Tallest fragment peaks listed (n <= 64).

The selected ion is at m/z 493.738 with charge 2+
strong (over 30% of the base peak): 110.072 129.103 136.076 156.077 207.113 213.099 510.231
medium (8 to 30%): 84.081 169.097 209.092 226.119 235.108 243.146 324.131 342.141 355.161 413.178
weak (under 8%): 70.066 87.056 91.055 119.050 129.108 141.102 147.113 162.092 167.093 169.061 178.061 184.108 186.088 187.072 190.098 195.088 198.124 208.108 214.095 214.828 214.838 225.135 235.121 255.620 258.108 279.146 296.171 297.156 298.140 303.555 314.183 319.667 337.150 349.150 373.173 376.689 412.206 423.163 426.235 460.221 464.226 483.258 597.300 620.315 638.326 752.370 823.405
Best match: YANKPAEGH
Assignment confidence: secure, 99%
Calculated mass: 985.4617 Da; Intensity explained: 77%; Cleavages seen: 8 of 8; Source protein: Large ribosomal subunit protein uL3 (rplC, P60448); Residues: 68-76; Stretches of unproven order: none
Identified fragments:
70.066: immonium P
84.081: immonium K-NH3
87.056: immonium N
110.072: immonium H
136.076: immonium Y
141.102: int(PA-CO)
156.077: y1
169.061: int(EG-H2O)
169.097: int(PA)
186.088: int(AN)
187.072: int(EG)
195.088: y2-H2O
207.113: a2
213.099: y2
235.108: b2
243.146: int(NK)
255.620: y5^2
258.108: int(AEG)
298.140: int(PAE)
314.183: int(ANK)
319.667: y6^2
324.131: y3-H2O
342.141: y3
349.150: b3
355.161: int(PAEG)
376.689: y7^2
412.206: y8^2
413.178: y4
426.235: int(KPAE)
460.221: b4-NH3
510.231: y5
620.315: y6-H2O
638.326: y6
752.370: y7
823.405: y8

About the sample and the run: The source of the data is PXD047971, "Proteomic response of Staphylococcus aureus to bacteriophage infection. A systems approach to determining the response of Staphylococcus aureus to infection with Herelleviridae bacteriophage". Species sampled: Staphylococcus aureus. Recorded for this sample: strain: SA191REV (sequence type 239); material: cells; medium: LB. Protease for the digest: trypsin. The measurements were made on Q Exactive HF.